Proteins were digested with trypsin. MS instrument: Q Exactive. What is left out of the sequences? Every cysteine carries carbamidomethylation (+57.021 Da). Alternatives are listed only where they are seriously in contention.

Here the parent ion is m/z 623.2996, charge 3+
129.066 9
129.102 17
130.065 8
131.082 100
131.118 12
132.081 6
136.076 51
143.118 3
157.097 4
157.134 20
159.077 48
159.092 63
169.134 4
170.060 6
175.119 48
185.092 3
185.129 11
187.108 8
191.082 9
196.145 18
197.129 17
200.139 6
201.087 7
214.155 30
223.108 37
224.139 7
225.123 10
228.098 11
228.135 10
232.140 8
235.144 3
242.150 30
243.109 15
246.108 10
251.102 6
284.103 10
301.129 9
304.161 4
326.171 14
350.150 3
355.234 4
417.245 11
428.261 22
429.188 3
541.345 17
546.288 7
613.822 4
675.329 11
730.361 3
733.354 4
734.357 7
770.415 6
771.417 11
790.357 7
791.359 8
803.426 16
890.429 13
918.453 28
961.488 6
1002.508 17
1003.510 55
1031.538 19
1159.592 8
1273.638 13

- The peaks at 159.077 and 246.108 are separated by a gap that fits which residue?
  The step is 87.031; serine (S) has residue mass 87.032 and matches it.

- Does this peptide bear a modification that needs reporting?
  No reportable modification.

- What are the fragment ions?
  175.119 -> y1+, 304.161 -> y2+, 417.245 -> y3+, 546.288 -> y4+, 675.329 -> y5+, 803.426 -> y6+, 918.453 -> y7+, 1031.538 -> y8+, 1159.592 -> y9+, 1273.638 -> y10+, 730.361 -> y11++, 159.077 -> b2+, 246.108 -> b3+, 228.098 -> b3-H2O+, 131.082 -> a2+, 223.108 -> SY-CO internal, 243.109 -> NQ internal, 251.102 -> SY internal, 301.129 -> WN internal, 350.150 -> YW internal, 429.188 -> WNQ internal, 136.076 -> imm(Y), 159.092 -> imm(W)

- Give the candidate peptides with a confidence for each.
  SASYWNQIDKEELER
Reliability: confident
Likely co-fragmented peptide: QITMNDLPVGR/2 at m/z 622.33, with 232.140 -> y2+, 242.150 -> b2+, 428.261 -> y4+, 541.345 -> y5+, 770.415 -> y7+, 1002.508 -> y9+